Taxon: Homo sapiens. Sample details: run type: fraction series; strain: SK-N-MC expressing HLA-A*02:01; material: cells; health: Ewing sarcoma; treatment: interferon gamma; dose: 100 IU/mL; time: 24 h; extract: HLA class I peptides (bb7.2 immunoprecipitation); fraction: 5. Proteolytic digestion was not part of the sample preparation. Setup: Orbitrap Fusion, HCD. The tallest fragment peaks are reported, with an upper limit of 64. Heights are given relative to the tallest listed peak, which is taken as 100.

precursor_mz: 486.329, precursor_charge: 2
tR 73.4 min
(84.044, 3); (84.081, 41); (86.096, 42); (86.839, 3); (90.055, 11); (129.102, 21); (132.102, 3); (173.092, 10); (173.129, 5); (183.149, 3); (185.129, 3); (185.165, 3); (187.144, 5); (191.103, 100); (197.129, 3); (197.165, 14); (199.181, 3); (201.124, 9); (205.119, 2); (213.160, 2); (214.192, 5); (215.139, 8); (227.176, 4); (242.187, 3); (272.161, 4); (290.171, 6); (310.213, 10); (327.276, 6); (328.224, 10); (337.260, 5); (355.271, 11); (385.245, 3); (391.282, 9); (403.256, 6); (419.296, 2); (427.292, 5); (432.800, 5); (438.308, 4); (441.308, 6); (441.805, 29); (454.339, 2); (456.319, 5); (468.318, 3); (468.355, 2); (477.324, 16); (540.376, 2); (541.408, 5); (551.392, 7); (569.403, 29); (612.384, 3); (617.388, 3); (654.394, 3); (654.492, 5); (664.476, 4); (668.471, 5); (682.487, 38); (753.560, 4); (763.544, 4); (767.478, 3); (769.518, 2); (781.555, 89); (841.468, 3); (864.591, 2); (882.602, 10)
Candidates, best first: {"KIITILVTA": "99%"}
Molecular formula: C46H86N10O12 | Calculated mass: 970.6427 Da | Matched intensity: 88% | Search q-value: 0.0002 | Precursor neutral mass: 970.643 Da
Fragment assignments:
(84.044, 3) unknown; (84.081, 41) imm(K-NH3); (86.096, 42) imm(L/I); (86.839, 3) unknown; (90.055, 11) y1; (129.102, 21) unknown; (132.102, 3) unknown; (173.092, 10) y2-H2O; (173.129, 5) internal VT-CO; (183.149, 3) unknown; (185.129, 3) unknown; (185.165, 3) internal LV-CO; (187.144, 5) internal IT-CO; (191.103, 100) y2; (197.129, 3) internal IT-H2O; (197.165, 14) unknown; (199.181, 3) internal II-CO; (201.124, 9) internal VT; (205.119, 2) unknown; (213.160, 2) internal LV; (214.192, 5) a2; (215.139, 8) internal IT; (227.176, 4) internal II; (242.187, 3) b2; (272.161, 4) y3-H2O; (290.171, 6) y3; (310.213, 10) internal IIT-H2O; (327.276, 6) a3; (328.224, 10) internal IIT; (337.260, 5) b3-H2O; (355.271, 11) b3; (385.245, 3) y4-H2O; (391.282, 9) b7²⁺; (403.256, 6) y4; (419.296, 2) unknown; (427.292, 5) internal TILV; (432.800, 5) b8-H2O²⁺; (438.308, 4) b4-H2O; (441.308, 6) internal IITI; (441.805, 29) b8²⁺; (454.339, 2) unknown; (456.319, 5) b4; (468.318, 3) unknown; (468.355, 2) unknown; (477.324, 16) precursor-H2O²⁺; (540.376, 2) unknown; (541.408, 5) a5; (551.392, 7) b5-H2O; (569.403, 29) b5; (612.384, 3) unknown; (617.388, 3) y6; (654.394, 3) unknown; (654.492, 5) a6; (664.476, 4) b6-H2O; (668.471, 5) unknown; (682.487, 38) b6; (753.560, 4) a7; (763.544, 4) b7-H2O; (767.478, 3) unknown; (769.518, 2) unknown; (781.555, 89) b7; (841.468, 3) unknown; (864.591, 2) b8-H2O; (882.602, 10) b8